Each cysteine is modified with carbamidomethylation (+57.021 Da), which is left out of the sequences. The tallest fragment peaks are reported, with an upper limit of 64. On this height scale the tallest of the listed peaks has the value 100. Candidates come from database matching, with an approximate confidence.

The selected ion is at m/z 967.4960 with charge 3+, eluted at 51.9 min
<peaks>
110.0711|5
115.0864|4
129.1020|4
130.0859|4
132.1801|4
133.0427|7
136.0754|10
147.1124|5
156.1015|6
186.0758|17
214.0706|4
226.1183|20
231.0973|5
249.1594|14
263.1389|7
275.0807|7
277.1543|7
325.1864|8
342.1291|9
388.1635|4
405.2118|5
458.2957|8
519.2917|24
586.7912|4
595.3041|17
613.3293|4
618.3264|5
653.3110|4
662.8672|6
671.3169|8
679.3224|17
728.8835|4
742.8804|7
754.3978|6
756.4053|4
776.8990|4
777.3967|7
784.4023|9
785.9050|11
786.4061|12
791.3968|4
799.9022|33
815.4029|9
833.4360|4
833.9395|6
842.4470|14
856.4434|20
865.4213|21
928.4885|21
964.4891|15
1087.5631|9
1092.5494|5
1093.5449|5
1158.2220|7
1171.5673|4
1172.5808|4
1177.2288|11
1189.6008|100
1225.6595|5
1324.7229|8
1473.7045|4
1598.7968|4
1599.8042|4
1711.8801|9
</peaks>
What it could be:
* IYQTATHLPK[Lactyl]VCNIPQVSVCPFQK, leaning, 75%
* none of these, doubtful, 25%
Ion assignments: 110.0711 Imm-H, 129.1020 y1-18, 130.0859 y1-17, 133.0427 Imm-C(cam), 136.0754 Imm-Y, 147.1124 y1, 226.1183 int. PQ, 249.1594 a2, 275.0807 int. CN, 277.1543 b2, 325.1864 int. NIP, 388.1635 int. CNI, 405.2118 b3, 519.2917 y4, 586.7912 y10-17^2, 595.3041 y10^2, 613.3293 b10^2, 662.8672 b11^2, 671.3169 int. PK[Lactyl]VCN, 679.3224 y5, 742.8804 b12^2, 784.4023 int. PK[Lactyl]VCNI, 799.9022 b13^2, 815.4029 b7, 856.4434 b14^2, 865.4213 y7, 928.4885 b8, 964.4891 y8, 1092.5494 y9, 1093.5449 y9+i, 1172.5808 y10-17, 1189.6008 y10, 1225.6595 b10, 1324.7229 b11, 1598.7968 b13, 1599.8042 b13+i, 1711.8801 b14

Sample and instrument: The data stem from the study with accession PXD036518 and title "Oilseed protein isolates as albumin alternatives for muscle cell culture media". The sample: organism: Brassica napus; material: rapeseed protein isolate; extract: alkaline extraction, acid precipitation, soluble at pH 7.2, ultrafiltration 3 kDa. Proteolytic enzyme: trypsin. MS instrument: Orbitrap Exploris 480 | fragmentation: HCD.